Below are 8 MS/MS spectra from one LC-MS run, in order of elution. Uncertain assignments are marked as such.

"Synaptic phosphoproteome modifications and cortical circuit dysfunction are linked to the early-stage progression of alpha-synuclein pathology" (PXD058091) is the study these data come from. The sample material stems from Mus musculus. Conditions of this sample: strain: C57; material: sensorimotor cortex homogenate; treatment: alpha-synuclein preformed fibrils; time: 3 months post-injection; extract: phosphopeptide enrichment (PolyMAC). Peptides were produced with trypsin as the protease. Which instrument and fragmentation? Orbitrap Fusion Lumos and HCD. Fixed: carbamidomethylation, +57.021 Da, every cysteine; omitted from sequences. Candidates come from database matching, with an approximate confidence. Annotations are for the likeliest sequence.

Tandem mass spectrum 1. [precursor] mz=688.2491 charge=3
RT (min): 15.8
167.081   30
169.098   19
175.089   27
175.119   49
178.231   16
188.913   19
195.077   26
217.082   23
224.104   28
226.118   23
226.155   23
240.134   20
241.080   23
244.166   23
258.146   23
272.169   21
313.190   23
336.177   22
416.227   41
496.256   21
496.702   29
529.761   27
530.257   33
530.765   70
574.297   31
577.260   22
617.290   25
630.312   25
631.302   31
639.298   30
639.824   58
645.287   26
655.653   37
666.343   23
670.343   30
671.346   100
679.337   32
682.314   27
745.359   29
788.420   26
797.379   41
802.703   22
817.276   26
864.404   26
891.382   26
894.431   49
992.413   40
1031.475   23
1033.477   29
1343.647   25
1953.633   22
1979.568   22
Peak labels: 175.119 -> y1; 416.227 -> y4; 574.297 -> y6; 671.346 -> y7; 336.177 -> y7^2; 992.413 -> y10; 817.276 -> b7; 797.379 -> y9-98; 894.431 -> y10-98
Suggested sequence: SGERSGY[Phospho]SS[Phospho]PGS[Phospho]PGTPGSR
Match confidence: speculative
Alternative assignments: SGERS[Phospho]GYSS[Phospho]PGS[Phospho]PGTPGSR (speculative); S[Phospho]GERSGYSS[Phospho]PGS[Phospho]PGTPGSR (speculative); SGERSGYS[Phospho]S[Phospho]PGS[Phospho]PGTPGSR (speculative)

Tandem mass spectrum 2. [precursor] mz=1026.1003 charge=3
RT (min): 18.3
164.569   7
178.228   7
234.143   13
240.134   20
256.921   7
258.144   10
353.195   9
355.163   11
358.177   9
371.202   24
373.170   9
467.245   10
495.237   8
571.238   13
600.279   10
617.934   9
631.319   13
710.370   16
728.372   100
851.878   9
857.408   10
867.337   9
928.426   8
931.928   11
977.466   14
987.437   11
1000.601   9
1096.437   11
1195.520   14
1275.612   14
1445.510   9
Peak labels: 234.143 -> y2; 371.202 -> y3; 631.319 -> y5; 728.372 -> y6; 857.408 -> y7; 1275.612 -> y11; 931.928 -> y16^2; 258.144 -> b2; 373.170 -> b3; 353.195 -> y3-18; 710.370 -> y6-18; 240.134 -> b2-18; 355.163 -> b3-18; 571.238 -> b5-18; 358.177 -> int PPY
Suggested sequence: EKDTDSTGS[Phospho]PDRDGMQPSPHEPPYHSK with an M+1 precursor
Match confidence: tentative
Alternative assignments: EKDTDS[Phospho]TGSPDRDGMQPSPHEPPYHSK with an M+1 precursor (speculative); EKDT[Phospho]DSTGSPDRDGMQPSPHEPPYHSK with an M+1 precursor (speculative); EKDTDST[Phospho]GSPDRDGMQPSPHEPPYHSK with an M+1 precursor (speculative)
Protein match: SH3-containing GRB2-like protein 3-interacting protein 1 (Sgip1, Q8VD37)

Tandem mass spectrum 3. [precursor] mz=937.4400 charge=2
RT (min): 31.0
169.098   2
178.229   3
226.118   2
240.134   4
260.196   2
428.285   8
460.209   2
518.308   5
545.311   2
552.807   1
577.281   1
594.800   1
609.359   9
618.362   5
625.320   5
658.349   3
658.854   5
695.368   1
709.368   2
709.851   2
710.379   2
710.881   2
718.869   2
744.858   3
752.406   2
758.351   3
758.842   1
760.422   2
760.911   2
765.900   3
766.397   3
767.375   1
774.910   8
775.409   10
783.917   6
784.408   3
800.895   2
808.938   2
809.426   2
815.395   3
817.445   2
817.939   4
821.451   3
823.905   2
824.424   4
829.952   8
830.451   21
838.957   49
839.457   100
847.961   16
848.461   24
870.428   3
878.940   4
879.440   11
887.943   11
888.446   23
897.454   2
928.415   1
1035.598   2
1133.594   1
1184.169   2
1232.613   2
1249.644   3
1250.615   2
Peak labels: 260.196 -> y2; 428.285 -> y4; 1133.594 -> y9; 460.209 -> b5; 577.281 -> y5-18; 1035.598 -> y9-98; 518.308 -> y9-98^2; 658.349 -> y11-98^2; 240.134 -> b3-18; 758.351 -> b14-98^2; 887.943 -> p-98^2; 928.415 -> p-17^2; 658.854 -> y11-98^2 isotope; 888.446 -> p-98^2 isotope
Suggested sequence: ASVSDLS[Phospho]PRERS[Phospho]PALK with an M+1 precursor
Match confidence: tentative

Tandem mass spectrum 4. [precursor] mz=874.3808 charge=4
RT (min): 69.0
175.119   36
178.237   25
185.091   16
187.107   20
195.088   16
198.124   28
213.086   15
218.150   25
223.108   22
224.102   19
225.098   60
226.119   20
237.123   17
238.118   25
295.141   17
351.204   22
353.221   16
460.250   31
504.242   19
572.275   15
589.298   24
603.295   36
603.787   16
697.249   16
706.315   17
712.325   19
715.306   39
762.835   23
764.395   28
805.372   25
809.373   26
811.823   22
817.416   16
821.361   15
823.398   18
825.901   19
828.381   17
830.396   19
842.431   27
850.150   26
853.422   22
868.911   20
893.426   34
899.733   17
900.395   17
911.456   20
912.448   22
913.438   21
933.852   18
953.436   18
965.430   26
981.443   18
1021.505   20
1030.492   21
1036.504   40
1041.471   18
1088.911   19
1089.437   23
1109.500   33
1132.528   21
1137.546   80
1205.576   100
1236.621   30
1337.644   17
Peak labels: 175.119 -> y1; 504.242 -> y4; 764.395 -> y6; 893.426 -> y7; 1021.505 -> y8; 1205.576 -> y10; 603.295 -> y10^2; 225.098 -> b2; 697.249 -> b8
Suggested sequence: SHGGAGDN[Deamidated]GGGDDSKHGAGDDYFIPSQEFLEAER with an M+1 precursor
Match confidence: tentative
Alternative assignments: SHGGAGDNGGGDDSKHGAGDDYFIPSQEFLEAER with an M+2 precursor (speculative)

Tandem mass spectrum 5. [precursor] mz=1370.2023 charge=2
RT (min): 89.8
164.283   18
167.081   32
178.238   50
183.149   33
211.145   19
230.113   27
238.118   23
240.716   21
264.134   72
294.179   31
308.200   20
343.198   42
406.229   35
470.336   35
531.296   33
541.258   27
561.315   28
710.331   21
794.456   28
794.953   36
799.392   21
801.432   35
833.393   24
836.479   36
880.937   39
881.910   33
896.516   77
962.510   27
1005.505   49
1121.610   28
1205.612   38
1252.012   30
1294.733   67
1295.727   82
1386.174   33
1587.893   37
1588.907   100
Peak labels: 470.336 -> y4; 896.516 -> y8; 1294.733 -> y12; 1587.893 -> y15; 794.456 -> y15^2; 230.113 -> b2; 343.198 -> b3; 294.179 -> int PPV; 794.953 -> y15^2 isotope; 1295.727 -> y12 isotope; 1588.907 -> y15 isotope
Suggested sequence: TQLWASEPGT[Phospho]PPVPTSLPSQNPILK with an M+1 precursor
Match confidence: tentative
Alternative assignments: TQLWAS[Phospho]EPGTPPVPTSLPSQNPILK with an M+1 precursor (tentative)
Protein match: Serrate RNA effector molecule homolog (Srrt, Q99MR6)

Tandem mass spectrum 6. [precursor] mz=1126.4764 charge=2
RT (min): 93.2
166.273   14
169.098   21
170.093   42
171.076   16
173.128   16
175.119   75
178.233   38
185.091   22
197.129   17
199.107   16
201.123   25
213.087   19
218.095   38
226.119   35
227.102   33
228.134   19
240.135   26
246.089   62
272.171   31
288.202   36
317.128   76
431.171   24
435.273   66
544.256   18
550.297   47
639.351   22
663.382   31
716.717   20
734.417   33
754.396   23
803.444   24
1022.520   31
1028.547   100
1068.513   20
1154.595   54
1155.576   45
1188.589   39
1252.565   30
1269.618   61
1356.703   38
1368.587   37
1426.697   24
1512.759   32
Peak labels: 175.119 -> y1; 288.202 -> y2; 435.273 -> y3; 550.297 -> y4; 663.382 -> y5; 734.417 -> y6; 246.089 -> b2; 317.128 -> b3; 431.171 -> b4; 544.256 -> b5; 803.444 -> y7-98; 1028.547 -> y9-98; 1252.565 -> b13-98; 218.095 -> a2; 173.128 -> int LS-28; 201.123 -> int LS; 226.119 -> int PQ; 228.134 -> int NL
Suggested sequence: NMANLSGVNGS[Phospho]PQS[Phospho]ALDFIR with an M+1 precursor
Match confidence: good
Bond coverage: 10 of 19
Protein match: Glutamate receptor ionotropic, NMDA 2B (Grin2b, Q01097)

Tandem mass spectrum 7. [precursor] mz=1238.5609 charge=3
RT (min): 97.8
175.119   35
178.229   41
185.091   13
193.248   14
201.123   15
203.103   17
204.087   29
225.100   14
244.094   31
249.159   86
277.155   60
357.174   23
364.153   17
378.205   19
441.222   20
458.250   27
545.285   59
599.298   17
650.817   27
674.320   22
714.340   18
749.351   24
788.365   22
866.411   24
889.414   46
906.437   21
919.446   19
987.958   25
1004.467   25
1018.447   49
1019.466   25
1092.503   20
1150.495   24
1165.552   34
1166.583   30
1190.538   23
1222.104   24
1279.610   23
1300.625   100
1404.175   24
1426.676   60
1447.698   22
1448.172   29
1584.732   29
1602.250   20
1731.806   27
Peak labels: 175.119 -> y1; 458.250 -> y3; 545.285 -> y4; 674.320 -> y5; 788.365 -> y6; 889.414 -> y7; 1018.447 -> y8; 1300.625 -> y11; 650.817 -> y11^2; 277.155 -> b2; 378.205 -> b3; 441.222 -> y3-17; 1426.676 -> y13-98; 749.351 -> y14-98^2; 1731.806 -> y16-98; 866.411 -> y16-98^2; 1165.552 -> y21-98^2; 1222.104 -> y22-98^2; 1279.610 -> y23-98^2; 249.159 -> a2; 185.091 -> int SP; 203.103 -> int TT; 244.094 -> int DQ; 357.174 -> int LQD
Suggested sequence: LYTTDQSTFDILQDLEFSAGS[Phospho]PGKETNESPWR with an M+1 precursor
Match confidence: firm
Bond coverage: 10 of 31
Protein match: Glucocorticoid receptor (Nr3c1, P06537)

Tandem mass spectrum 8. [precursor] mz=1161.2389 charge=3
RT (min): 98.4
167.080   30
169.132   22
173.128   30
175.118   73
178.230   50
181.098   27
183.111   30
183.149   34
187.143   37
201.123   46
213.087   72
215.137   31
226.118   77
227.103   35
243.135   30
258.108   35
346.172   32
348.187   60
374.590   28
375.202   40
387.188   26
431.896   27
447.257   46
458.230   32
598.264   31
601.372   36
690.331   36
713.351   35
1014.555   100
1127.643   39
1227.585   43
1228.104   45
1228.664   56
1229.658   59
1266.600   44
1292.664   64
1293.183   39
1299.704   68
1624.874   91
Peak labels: 175.118 -> y1; 375.202 -> y3; 601.372 -> y5; 1014.555 -> y9; 1127.643 -> y10; 1299.704 -> y12; 1624.874 -> y15; 201.123 -> b2; 458.230 -> b4; 183.111 -> b2-18; 173.128 -> a2
Suggested sequence: SLEQY[Phospho]DQVPDGVSGTSLPDLATLNEGILLAER with an M+1 precursor
Match confidence: tentative
Alternative assignments: SLEQYDQVPDGVS[Phospho]GTSLPDLATLNEGILLAER with an M+1 precursor (speculative); SLEQYDQVPDGVSGTS[Phospho]LPDLATLNEGILLAER with an M+1 precursor (speculative); S[Phospho]LEQYDQVPDGVSGTSLPDLATLNEGILLAER with an M+1 precursor (speculative)